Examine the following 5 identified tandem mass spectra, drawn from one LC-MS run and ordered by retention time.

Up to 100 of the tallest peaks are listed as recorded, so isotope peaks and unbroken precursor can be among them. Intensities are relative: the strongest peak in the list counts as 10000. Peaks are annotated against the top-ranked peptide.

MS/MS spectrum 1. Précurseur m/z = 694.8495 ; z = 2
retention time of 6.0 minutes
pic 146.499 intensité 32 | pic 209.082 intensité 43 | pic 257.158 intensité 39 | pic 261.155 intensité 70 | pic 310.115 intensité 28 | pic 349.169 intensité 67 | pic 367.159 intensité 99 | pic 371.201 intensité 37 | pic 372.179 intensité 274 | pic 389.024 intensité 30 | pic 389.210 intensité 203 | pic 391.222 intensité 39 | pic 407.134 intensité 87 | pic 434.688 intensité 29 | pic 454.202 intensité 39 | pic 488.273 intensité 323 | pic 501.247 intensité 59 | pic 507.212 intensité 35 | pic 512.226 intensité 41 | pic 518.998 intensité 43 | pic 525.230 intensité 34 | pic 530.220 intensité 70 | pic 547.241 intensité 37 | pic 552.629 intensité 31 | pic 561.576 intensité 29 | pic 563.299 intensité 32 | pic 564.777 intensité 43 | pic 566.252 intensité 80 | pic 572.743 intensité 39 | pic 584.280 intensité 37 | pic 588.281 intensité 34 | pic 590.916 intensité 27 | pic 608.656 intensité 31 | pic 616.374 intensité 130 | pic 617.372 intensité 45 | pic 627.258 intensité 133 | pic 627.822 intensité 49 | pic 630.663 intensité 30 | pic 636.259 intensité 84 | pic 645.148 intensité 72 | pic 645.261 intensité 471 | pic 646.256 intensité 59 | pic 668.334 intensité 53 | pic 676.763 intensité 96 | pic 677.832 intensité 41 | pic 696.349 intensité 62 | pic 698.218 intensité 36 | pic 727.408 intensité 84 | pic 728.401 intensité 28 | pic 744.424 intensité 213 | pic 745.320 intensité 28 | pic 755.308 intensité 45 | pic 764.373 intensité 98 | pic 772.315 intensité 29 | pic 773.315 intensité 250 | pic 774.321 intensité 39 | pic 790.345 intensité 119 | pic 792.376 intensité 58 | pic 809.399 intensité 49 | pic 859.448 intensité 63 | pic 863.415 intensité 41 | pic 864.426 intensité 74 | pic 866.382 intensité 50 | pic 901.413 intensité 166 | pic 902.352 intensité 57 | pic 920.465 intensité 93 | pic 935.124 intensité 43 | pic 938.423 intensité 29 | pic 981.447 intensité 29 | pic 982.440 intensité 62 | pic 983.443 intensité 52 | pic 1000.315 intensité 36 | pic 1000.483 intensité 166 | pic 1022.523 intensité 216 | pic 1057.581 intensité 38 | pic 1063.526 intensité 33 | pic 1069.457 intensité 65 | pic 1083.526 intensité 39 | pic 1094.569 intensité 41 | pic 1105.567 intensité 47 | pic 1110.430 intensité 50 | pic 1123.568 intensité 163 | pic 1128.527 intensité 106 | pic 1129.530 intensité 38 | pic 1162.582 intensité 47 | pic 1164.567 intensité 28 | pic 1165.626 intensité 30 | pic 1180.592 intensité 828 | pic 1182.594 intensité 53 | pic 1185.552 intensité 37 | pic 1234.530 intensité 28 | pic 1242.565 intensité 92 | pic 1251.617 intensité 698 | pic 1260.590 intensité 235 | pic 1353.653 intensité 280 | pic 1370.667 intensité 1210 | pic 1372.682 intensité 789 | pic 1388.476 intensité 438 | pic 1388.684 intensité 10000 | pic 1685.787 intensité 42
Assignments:
y3+ +GGK: 261.16
y4+ +Q: 389.21
y5+ +V: 488.27
y6+ +K: 616.37
y7+ +Q: 744.42
y8+ +D: 859.45
y9+ +Y: 1022.52
y10+ +T: 1123.57
y11+ +G: 1180.59
y12+ +A: 1251.62
b6+: 645.26
b7+ +Q: 773.32
b8+ +K: 901.41
b9+ +V: 1000.48
b10+ +Q: 1128.53
b10++: 564.78
b11+ +G: 1185.55
b12+ +G: 1242.57
y4-H2O+: 371.20
y4-NH3+: 372.18
y7-NH3+: 727.41
y10-H2O+: 1105.57
y11-H2O+: 1162.58
b5-H2O+: 512.23
b6-H2O+: 627.26
b7-H2O+: 755.31
b11-H2O++: 584.28
a7+: 745.32
precursor+: 1388.68
y6+ isotope: 617.37
b7+ isotope: 774.32
b10+ isotope: 1129.53
Candidate: HAGTYDQKVQGGK [near certain, 99%]
Calculated monoisotopic mass: 1387.6844 Da | Bond coverage: 12 of 12 | Protein: Tubulin polymerization-promoting protein (Tppp, Q7TQD2) | Species: Mus musculus

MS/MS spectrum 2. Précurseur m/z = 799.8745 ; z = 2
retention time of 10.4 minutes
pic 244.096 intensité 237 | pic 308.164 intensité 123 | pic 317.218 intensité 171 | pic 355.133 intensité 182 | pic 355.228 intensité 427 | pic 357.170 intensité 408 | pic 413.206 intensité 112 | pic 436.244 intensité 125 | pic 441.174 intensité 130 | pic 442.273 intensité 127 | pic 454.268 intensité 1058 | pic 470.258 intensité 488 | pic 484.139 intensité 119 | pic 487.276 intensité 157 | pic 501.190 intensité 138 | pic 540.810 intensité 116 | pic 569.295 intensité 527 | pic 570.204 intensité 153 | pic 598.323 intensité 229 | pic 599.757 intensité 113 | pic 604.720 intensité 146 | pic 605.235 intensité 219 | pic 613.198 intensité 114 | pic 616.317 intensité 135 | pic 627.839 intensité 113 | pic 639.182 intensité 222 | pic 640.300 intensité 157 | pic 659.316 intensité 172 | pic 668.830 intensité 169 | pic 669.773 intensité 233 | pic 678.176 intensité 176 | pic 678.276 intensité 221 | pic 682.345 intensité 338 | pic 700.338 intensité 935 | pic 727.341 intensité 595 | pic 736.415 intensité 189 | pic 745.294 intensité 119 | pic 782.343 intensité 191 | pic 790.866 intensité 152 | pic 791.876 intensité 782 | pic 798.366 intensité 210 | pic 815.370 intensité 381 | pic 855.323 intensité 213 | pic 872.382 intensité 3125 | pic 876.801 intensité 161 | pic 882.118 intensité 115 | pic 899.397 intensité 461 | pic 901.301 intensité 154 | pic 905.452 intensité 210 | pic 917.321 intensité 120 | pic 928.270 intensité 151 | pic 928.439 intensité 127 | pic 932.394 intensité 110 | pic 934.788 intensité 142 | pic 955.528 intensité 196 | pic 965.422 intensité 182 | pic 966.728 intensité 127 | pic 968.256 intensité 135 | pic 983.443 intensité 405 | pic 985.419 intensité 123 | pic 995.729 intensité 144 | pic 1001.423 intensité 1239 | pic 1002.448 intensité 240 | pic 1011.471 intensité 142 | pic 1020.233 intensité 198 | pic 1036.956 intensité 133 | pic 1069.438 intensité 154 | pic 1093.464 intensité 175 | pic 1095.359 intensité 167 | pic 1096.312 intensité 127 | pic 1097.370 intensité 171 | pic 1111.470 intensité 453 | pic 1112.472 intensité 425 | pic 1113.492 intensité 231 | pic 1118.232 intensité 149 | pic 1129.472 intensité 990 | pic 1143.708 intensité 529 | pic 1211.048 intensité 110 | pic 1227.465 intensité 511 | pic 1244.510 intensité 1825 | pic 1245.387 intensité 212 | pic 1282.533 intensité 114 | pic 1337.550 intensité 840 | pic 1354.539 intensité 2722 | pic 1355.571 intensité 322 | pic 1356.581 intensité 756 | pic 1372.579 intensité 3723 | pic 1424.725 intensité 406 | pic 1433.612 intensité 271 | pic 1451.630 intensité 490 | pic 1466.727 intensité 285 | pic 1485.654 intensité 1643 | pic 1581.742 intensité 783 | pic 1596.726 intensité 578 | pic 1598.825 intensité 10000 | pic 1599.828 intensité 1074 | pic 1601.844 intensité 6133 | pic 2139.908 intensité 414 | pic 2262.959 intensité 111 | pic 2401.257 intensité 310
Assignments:
y3+ +GLK: 317.22
y4+ +H: 454.27
y5+ +D: 569.30
y6+ +M: 700.34
y7+ +D: 815.37
y8+ +G: 872.38
y9+ +E: 1001.42
y10+ +Q: 1129.47
y11+ +D: 1244.51
y12+ +Q: 1372.58
y13+ +L: 1485.65
b3+ +LLQ: 355.23
b4+ +D: 470.26
b5+ +Q: 598.32
b6+ +E: 727.34
b8+ +GD: 899.40
b11+ +MDH: 1282.53
y6-H2O+: 682.35
y9-H2O+: 983.44
y10-H2O+: 1111.47
y11-NH3+: 1227.47
y12-H2O+: 1354.54
y12-NH3+: 1355.57
y12-NH3++: 678.28
precursor-H2O++: 790.87
int(QDQE): 501.19
y10-H2O+ isotope: 1112.47
Candidate: LLQDQEGDMDHGLK [near certain, 99%]
Calculated monoisotopic mass: 1597.7406 Da | Bond coverage: 11 of 13 | Protein: Microtubule-associated protein tau (Mapt, P10637) | Species: Mus musculus

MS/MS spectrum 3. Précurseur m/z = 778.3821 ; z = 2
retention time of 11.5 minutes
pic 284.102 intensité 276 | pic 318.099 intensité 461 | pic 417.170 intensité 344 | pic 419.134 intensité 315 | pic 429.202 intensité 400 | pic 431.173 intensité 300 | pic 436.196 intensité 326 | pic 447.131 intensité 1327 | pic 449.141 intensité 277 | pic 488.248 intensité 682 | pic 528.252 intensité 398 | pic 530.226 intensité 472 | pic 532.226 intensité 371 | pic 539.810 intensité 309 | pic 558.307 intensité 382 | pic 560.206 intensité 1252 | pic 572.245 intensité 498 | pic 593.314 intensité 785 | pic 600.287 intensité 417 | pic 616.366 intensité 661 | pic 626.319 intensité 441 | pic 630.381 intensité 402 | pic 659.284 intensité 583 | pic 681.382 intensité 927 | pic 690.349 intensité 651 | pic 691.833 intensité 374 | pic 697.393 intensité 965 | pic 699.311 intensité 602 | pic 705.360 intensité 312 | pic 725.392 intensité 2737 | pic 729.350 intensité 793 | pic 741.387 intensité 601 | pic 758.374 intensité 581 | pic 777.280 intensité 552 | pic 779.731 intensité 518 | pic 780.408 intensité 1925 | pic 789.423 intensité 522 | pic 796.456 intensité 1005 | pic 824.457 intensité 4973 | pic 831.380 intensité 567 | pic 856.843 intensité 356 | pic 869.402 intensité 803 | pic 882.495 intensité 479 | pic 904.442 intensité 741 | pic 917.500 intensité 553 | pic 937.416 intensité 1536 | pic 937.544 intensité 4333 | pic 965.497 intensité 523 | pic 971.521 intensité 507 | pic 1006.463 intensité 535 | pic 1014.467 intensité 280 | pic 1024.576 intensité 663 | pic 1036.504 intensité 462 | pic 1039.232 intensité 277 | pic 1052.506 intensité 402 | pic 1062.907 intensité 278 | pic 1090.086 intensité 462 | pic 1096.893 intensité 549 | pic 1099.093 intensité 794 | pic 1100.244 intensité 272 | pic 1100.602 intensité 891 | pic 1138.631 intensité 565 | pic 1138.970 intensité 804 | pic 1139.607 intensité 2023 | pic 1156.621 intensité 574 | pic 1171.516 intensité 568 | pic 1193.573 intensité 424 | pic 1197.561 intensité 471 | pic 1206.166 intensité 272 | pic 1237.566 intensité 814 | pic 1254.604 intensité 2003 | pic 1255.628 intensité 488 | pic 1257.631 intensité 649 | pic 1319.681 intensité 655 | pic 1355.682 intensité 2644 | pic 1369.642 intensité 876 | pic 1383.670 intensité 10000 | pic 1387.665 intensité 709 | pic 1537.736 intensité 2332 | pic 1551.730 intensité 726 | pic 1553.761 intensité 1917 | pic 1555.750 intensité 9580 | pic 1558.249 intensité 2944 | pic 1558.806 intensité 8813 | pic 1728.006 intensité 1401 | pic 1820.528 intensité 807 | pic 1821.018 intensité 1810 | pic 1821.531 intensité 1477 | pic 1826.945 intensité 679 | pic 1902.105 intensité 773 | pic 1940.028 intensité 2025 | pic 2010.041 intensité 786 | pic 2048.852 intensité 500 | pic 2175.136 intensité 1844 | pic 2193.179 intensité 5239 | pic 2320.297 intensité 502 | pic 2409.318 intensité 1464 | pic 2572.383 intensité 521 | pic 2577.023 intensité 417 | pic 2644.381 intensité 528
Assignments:
y8+: 831.38
b6+: 626.32
b7+ +V: 725.39
b8+ +V: 824.46
b9+ +I: 937.54
b10+ +S: 1024.58
b11+ +D: 1139.61
b13+ +DE: 1383.67
a7+: 697.39
a13+: 1355.68
precursor+: 1555.75
int(ISDD): 431.17
int(SDDE): 447.13
Candidate: PTRSPSVVISDDEPG [near certain, 99%]
Calculated monoisotopic mass: 1554.7526 Da | Bond coverage: 7 of 14 | Protein: Hypoxanthine-guanine phosphoribosyltransferase (Hprt1, P00493) | Species: Mus musculus

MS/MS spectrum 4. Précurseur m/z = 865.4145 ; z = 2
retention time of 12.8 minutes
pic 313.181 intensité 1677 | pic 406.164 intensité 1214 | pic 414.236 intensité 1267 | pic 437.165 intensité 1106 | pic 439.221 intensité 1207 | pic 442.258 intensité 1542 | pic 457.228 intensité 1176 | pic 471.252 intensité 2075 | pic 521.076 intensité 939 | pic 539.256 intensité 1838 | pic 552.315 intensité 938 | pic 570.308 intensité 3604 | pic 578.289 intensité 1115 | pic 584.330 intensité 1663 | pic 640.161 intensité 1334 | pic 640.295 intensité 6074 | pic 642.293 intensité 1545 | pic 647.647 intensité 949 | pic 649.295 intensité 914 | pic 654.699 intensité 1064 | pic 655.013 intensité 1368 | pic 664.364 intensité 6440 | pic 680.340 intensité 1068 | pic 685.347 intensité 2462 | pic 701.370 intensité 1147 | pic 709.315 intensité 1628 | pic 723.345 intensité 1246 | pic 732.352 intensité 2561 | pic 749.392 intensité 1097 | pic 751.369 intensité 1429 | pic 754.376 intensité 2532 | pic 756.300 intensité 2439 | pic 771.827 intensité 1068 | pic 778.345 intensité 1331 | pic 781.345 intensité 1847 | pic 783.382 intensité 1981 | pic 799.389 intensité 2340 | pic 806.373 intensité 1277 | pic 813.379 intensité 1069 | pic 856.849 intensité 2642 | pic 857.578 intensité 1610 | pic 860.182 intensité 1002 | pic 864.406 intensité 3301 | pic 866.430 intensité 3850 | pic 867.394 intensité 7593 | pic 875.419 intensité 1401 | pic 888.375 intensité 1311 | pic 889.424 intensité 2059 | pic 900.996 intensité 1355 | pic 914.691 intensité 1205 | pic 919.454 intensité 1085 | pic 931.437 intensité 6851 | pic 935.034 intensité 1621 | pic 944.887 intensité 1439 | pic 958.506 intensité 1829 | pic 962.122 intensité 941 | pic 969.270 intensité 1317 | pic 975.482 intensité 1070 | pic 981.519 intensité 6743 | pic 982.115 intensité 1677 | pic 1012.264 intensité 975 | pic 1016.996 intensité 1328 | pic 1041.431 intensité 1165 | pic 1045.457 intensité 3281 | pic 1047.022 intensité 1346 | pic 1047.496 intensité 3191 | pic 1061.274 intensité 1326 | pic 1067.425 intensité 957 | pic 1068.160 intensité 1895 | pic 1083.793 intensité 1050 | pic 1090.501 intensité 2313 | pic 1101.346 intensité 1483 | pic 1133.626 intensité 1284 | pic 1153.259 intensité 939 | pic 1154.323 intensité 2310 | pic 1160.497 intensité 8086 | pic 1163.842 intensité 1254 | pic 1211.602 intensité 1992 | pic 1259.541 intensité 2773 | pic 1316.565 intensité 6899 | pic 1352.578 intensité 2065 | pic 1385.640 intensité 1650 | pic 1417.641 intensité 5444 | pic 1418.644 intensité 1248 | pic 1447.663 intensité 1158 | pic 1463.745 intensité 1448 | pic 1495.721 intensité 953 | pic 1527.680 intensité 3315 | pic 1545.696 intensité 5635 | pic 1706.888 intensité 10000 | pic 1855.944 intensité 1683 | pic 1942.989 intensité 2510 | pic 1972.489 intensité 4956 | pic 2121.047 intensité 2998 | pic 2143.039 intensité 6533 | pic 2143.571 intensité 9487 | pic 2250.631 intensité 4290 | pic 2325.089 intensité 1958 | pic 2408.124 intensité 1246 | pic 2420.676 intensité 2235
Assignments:
y5+: 640.30
y8+ +PGH: 931.44
y9+ +N: 1045.46
y10+ +D: 1160.50
y11+ +V: 1259.54
y12+ +G: 1316.57
y13+ +T: 1417.64
y13++: 709.32
y14+ +Q: 1545.70
b3+ +AIQ: 313.18
b4+ +T: 414.24
b5+ +G: 471.25
b7+ +VD: 685.35
b8+ +N: 799.39
b11+ +PGH: 1090.50
b14+ +PYI: 1463.75
b14++: 732.35
y14-H2O+: 1527.68
b6-H2O+: 552.32
b14-H2O++: 723.35
y13+ isotope: 1418.64
Candidate: AIQTGVDNPGHPYIM(+15.99)T [near certain, 98%]
Calculated monoisotopic mass: 1728.8141 Da | Bond coverage: 9 of 15 | Protein: Creatine kinase B-type (Ckb, Q04447) | Species: Mus musculus

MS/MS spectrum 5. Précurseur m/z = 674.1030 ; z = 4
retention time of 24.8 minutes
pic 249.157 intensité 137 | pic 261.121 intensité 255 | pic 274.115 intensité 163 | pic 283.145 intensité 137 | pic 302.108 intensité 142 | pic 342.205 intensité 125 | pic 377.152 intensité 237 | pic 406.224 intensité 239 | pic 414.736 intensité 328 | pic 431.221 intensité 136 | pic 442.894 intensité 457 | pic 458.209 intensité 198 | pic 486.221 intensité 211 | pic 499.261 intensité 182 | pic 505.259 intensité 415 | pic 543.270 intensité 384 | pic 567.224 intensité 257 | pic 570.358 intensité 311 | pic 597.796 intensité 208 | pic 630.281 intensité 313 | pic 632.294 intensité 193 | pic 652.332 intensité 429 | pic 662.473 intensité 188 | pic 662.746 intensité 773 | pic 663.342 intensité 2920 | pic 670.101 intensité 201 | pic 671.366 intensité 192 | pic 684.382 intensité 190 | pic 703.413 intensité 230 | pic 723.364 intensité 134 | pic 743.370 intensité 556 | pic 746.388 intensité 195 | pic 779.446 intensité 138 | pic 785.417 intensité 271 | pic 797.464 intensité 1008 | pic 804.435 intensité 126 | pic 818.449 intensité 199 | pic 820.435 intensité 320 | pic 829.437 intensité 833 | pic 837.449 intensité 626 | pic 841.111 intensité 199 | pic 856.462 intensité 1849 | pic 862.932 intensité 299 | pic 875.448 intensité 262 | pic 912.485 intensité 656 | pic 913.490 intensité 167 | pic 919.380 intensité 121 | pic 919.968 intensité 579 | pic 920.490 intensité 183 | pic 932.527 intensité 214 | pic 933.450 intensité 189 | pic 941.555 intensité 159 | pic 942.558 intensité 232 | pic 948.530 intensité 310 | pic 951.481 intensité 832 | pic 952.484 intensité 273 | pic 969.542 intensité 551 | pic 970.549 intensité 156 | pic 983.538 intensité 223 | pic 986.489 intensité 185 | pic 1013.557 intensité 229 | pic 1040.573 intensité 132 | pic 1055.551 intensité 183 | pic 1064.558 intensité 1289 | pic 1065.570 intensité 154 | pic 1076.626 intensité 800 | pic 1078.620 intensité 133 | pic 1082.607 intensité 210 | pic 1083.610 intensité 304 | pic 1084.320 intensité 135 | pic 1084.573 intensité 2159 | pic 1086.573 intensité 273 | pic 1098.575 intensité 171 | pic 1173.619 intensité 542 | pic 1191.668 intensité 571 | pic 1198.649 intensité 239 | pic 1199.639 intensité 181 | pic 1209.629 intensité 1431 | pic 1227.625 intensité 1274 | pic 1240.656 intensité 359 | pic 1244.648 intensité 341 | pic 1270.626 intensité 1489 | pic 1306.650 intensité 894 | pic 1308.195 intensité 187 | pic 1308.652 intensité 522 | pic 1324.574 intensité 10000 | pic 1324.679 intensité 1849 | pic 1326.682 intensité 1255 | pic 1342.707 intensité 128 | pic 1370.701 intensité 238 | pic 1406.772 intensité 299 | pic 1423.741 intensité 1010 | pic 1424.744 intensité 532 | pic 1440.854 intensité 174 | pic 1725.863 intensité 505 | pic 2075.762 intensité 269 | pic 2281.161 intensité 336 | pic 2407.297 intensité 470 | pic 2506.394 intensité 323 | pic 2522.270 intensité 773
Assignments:
y4+: 505.26
y5+ +F: 652.33
y7+ +GK: 837.45
y8+ +N: 951.48
y9+ +I: 1064.56
y10+ +Y: 1227.63
y11+ +P: 1324.68
y12+ +V: 1423.74
y14++ +DW: 862.93
y20+++: 841.11
b6+: 743.37
b7+ +I: 856.46
b8+ +L: 969.54
b9+ +D: 1084.57
b10+ +W: 1270.63
y10-H2O+: 1209.63
y11-H2O+: 1306.65
b14-NH3+: 1725.86
b15-H2O++: 919.97
b18-NH3++: 1086.57
a8+: 941.56
int(DWR): 458.21
y8+ isotope: 952.48
b8+ isotope: 970.55
y9+ isotope: 1065.57
y12+ isotope: 1424.74
Candidate: ATDWRLILDWVPYINGKFKKDD [near certain, 99%]
Calculated monoisotopic mass: 2692.4013 Da | Bond coverage: 13 of 21 | Protein: Cytochrome b-c1 complex subunit 10 (Uqcr11, Q9CPX8) | Species: Mus musculus

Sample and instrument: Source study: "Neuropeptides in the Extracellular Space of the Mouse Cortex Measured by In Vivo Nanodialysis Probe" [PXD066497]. Organism(s): Mus musculus. Neuropeptides in the extracellular space of mouse primary somatosensory cortex were sampled in vivo with a membrane-free silicon nanodialysis probe and analysed by LC-MS (DDA-PASEF discovery, PRM-PASEF targeted). Somatosensory cortex tissue extracts were analysed by DDA to build a spectral library and to compare peptides with local mRNA expression. Measurement was carried out with no protease digestion. The instrument in this experiment was timsTOF Pro.